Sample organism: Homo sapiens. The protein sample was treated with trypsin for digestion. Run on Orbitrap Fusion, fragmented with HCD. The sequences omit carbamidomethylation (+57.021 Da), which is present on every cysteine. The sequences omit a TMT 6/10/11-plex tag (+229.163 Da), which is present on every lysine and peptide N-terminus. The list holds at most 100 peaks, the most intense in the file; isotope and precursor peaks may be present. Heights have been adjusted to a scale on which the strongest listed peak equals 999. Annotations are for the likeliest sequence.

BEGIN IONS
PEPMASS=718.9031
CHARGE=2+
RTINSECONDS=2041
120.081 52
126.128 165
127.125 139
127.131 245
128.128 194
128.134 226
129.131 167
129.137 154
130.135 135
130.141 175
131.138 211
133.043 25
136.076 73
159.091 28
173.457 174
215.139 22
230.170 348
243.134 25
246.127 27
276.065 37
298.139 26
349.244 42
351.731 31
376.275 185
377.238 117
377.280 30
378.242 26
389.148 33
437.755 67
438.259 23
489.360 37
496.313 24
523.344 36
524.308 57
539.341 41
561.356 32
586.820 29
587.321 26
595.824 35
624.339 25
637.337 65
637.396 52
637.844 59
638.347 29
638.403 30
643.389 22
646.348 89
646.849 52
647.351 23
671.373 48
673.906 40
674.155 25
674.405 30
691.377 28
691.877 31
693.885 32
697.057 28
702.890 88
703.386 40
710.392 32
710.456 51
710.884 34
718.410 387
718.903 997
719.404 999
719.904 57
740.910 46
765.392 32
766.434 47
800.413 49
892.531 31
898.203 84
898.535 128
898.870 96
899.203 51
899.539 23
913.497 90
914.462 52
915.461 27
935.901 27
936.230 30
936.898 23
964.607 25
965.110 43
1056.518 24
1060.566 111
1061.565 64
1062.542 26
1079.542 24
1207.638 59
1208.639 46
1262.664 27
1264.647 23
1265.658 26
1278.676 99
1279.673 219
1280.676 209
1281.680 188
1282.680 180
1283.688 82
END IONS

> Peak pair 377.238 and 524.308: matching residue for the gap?
Delta = 147.070; match: phenylalanine (F) (residue mass 147.068).

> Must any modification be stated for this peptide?
No, none.

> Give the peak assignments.
120.08 -> immonium F, 126.13 -> tag reporter, 127.13 -> tag reporter, 127.13 -> tag reporter, 128.13 -> tag reporter, 128.13 -> tag reporter, 129.13 -> tag reporter, 129.14 -> tag reporter, 130.14 -> tag reporter, 130.14 -> tag reporter, 131.14 -> tag reporter, 230.17 -> tag ion, 349.24 -> a1+, 376.28 -> y1+, 377.24 -> b1+, 377.28 -> y1+ M+1, 378.24 -> b1+ M+1, 496.31 -> a2+, 523.34 -> y2+, 524.31 -> b2+, 671.37 -> b3+, 710.39 -> p-NH3++, 718.90 -> p++, 719.40 -> p++ M+1, 719.90 -> p++ M+2, 766.43 -> y4+, 800.41 -> b4+, 913.50 -> y5+, 914.46 -> b5+, 915.46 -> b5+ M+1, 1060.57 -> y6+, 1061.57 -> y6+ M+1

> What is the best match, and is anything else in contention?
FFFENFK (high, 99%)

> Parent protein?
BTB/POZ domain-containing protein 16 (BTBD16, Q32M84), residues 65 to 71.